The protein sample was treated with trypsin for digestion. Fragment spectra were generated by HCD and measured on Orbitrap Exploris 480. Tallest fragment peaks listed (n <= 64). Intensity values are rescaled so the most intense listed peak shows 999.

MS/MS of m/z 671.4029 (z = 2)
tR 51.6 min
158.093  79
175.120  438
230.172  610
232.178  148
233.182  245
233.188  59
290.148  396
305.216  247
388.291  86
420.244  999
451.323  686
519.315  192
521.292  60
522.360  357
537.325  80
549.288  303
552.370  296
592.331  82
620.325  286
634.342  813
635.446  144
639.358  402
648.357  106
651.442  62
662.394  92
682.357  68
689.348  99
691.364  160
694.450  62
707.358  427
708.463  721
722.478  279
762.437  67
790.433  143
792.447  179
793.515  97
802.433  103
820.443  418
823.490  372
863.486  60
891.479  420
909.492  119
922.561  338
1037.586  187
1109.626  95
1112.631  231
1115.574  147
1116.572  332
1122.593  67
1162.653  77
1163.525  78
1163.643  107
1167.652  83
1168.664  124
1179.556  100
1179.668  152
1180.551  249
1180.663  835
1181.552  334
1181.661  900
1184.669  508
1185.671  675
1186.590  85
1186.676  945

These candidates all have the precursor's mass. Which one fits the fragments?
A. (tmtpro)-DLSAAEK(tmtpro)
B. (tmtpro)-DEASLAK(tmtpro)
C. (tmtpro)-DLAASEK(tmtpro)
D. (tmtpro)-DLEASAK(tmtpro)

Answer: B ((tmtpro)-DEASLAK(tmtpro)).

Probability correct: 99%
Fragment matches: [(305.22, "intact tag"), (420.24, "b1"), (451.32, "y1"), (521.29, "a2"), (522.36, "y2"), (549.29, "b2"), (592.33, "a3"), (620.33, "b3"), (635.45, "y3"), (662.39, "p-H2O++"), (689.35, "b4-H2O"), (707.36, "b4"), (722.48, "y4"), (792.45, "a5"), (793.52, "y5"), (802.43, "b5-H2O"), (820.44, "b5"), (863.49, "a6"), (891.48, "b6"), (922.56, "y6")]